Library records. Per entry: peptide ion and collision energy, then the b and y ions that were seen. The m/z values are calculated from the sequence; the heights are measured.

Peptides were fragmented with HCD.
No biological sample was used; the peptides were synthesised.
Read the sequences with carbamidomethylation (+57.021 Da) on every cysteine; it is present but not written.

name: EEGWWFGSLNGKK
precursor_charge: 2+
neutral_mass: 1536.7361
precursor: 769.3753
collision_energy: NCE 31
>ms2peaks
(147.113; 7) <y_1>
(259.092; 12) <b_2>
(275.208; 3) <y_2>
(316.114; 22) <b_3>
(332.229; 10) <y_3>
(446.272; 13) <y_4>
(502.193; 12) <b_4>
(518.782; 10) <y_9++>
(559.356; 7) <y_5>
(611.822; 4) <y_10++>
(640.333; 16) <y_11++>
(646.388; 9) <y_6>
(688.273; 7) <b_5>
(703.410; 79) <y_7>
(704.854; 5) <y_12++>
(835.341; 2) <b_6>
(850.478; 100) <y_8>
(1036.557; 90) <y_9>
(1222.637; 5) <y_10>
(1279.658; 15) <y_11>

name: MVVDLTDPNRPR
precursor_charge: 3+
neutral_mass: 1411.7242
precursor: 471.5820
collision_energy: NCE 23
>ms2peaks
(231.116; 18) <b_2>
(320.188; 14) <y_5++>
(330.185; 1) <b_3>
(428.225; 3) <y_7++>
(484.767; 9) <y_8++>
(542.281; 22) <y_9++>
(591.815; 100) <y_10++>
(639.369; 2) <y_5>
(641.349; 18) <y_11++>

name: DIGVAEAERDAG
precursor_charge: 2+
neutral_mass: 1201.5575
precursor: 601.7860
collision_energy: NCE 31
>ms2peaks
(147.076; 1) <y_2>
(229.118; 44) <b_2>
(286.140; 91) <b_3>
(385.208; 15) <b_4>
(409.686; 3) <y_8++>
(418.204; 8) <y_4>
(456.245; 4) <b_5>
(547.247; 9) <y_5>
(618.284; 27) <y_6>
(747.327; 30) <y_7>
(818.364; 100) <y_8>
(917.432; 8) <y_9>
(974.454; 47) <y_10>
(1056.496; 1) <b_10>